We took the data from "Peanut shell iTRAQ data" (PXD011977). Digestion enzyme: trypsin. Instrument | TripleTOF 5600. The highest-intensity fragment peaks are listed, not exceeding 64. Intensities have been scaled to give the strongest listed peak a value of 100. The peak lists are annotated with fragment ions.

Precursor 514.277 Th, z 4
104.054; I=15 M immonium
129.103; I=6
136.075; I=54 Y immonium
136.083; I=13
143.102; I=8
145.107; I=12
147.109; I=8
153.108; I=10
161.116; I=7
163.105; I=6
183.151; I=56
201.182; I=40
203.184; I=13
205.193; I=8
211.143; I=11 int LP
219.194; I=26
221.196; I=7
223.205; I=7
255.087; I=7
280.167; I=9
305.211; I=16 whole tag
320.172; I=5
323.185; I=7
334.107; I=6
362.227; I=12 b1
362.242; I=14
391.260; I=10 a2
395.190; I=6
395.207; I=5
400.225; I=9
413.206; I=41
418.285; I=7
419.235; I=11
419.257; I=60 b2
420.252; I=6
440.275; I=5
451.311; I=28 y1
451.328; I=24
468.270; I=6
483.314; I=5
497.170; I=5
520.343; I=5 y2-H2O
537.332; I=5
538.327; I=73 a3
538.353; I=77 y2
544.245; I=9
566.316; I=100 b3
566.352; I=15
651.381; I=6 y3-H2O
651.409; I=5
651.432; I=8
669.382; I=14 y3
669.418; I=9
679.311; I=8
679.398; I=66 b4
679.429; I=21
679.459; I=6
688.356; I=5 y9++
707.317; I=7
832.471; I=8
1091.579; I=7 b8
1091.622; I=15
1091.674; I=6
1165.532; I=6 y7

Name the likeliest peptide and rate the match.
(+304.21)-GGFLPISDMYMSK(+304.21) (high, 99%)

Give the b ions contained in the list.
b1, b2, b3, b4 and b8.